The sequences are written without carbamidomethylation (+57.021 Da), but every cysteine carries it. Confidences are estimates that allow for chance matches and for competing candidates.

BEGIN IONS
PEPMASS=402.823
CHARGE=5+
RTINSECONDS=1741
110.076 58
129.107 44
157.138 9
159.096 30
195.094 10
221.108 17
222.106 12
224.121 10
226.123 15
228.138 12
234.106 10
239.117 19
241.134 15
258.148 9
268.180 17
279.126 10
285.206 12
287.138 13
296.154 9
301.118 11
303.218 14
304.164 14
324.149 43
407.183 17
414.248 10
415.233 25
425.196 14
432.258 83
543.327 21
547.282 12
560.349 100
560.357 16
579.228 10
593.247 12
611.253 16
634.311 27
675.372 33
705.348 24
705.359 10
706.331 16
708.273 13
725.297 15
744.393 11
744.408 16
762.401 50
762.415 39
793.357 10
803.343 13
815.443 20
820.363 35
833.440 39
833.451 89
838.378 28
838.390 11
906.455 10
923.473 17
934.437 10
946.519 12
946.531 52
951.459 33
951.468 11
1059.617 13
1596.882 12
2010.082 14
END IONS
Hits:
* INGEWHTIILASDKREK, firm
Calculated mass: 2009.0694 Da
Explained intensity: 50%
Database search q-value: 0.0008
Neutral mass: 2009.079 Da
Order not shown by the fragments: I1-N2, G3-E4, W5-T7, R15-K17
Interpreted peaks:
b2: 228.138
y2-H2O: 258.148
KR internal: 285.206
WH-CO internal: 296.154
WH internal: 324.149
WHT-H2O internal: 407.183
y3-H2O: 414.248
y3-NH3: 415.233
WHT internal: 425.196
y3: 432.258
y4-NH3: 543.327
y4: 560.349
y5: 675.372
y6-H2O: 744.393
y6: 762.415
y7-H2O: 815.443
b7-H2O: 820.363
y7: 833.451
b7: 838.390
b16-H2O^2: 923.473
b8-NH3: 934.437
y8: 946.531
b8: 951.468
y9: 1059.617
y13: 1596.882
prec: 2010.082

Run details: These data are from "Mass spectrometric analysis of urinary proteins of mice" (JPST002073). Sample species: Mus musculus. Mouse urinary proteins analysed by semiquantitative LC-MS/MS on a TripleTOF 5600. Sample conditions: material: urine. For digestion, trypsin was used. Instrument | TripleTOF 5600.